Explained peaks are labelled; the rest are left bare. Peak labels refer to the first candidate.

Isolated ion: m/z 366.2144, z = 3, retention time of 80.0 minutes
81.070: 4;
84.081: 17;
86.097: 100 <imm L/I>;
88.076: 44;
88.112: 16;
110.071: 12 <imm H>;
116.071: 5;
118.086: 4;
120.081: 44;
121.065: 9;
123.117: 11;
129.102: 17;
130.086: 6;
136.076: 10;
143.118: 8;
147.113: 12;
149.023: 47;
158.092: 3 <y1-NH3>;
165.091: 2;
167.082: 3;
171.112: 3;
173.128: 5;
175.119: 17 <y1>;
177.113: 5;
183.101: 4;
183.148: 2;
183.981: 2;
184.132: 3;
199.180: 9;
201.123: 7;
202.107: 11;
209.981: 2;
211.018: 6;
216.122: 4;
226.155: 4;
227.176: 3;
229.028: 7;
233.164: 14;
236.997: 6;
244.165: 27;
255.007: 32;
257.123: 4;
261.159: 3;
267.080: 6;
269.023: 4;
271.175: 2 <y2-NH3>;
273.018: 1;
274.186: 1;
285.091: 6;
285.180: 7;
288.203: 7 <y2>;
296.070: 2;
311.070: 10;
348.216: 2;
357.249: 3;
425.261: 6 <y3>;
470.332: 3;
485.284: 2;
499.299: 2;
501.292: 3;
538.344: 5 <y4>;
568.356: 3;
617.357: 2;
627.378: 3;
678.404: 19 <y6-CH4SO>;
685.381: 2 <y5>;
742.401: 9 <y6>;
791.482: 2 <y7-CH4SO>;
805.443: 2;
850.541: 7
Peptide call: AGLIGM(+15.99)LHLR
Conf.: 99%
Molecular formula: C48H85N15O12S; Calculated monoisotopic mass: 1095.6223 Da; Precursor mass error: -0.8 ppm; Explained intensity: 27%; Protein: Aromatic-L-amino-acid decarboxylase (A0A3Q0KST2); Measured neutral mass: 1095.621 Da; Order not fixed by the main ion series: A1-I4

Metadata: The sample is from Schistosoma mansoni. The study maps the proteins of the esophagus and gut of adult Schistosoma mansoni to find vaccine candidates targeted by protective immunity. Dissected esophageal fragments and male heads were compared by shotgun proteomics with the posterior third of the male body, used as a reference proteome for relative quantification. Experimental condition: material: male posterior third (back end); time: adult, 45 days after mouse infection; sex: male. For digestion, trypsin was used.